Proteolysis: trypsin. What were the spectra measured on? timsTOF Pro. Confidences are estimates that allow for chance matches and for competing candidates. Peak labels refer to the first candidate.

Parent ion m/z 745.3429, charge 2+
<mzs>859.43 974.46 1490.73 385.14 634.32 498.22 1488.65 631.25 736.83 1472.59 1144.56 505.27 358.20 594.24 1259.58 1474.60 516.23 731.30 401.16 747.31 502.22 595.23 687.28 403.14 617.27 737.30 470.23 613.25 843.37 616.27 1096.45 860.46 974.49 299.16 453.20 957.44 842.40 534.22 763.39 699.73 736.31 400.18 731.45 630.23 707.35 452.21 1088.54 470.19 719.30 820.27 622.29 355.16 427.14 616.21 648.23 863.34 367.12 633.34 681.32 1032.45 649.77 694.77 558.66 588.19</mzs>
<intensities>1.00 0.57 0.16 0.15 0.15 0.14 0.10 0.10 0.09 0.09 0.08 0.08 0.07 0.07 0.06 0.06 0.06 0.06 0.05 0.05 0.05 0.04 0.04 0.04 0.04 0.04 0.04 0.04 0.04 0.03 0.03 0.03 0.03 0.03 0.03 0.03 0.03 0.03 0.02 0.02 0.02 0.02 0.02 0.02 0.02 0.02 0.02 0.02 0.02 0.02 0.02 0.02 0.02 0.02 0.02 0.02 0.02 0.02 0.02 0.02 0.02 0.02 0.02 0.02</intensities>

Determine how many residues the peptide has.
13 residues in total.

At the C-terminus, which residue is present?
That is lysine (K).

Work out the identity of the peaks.
859.43 y7, 974.46 y8, 385.14 b4-H2O, 634.32 y5, 498.22 b5-H2O, 631.25 b6, 736.83 parent-NH3++, 1144.56 y10, 505.27 y4, 358.20 y3, 1259.58 y11, 516.23 b5, 401.16 internal DGLD, 403.14 b4, 613.25 b6-H2O, 616.27 internal PQEFN, 842.40 y7-NH3, 470.19 internal DPQE

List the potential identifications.
ETDGLDPQEFNPK (almost certain, 99%)

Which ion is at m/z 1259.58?
m/z 1259.58 is assigned as y11, that is, the last 11 residues (DGLDPQEFNPK), charge 1+.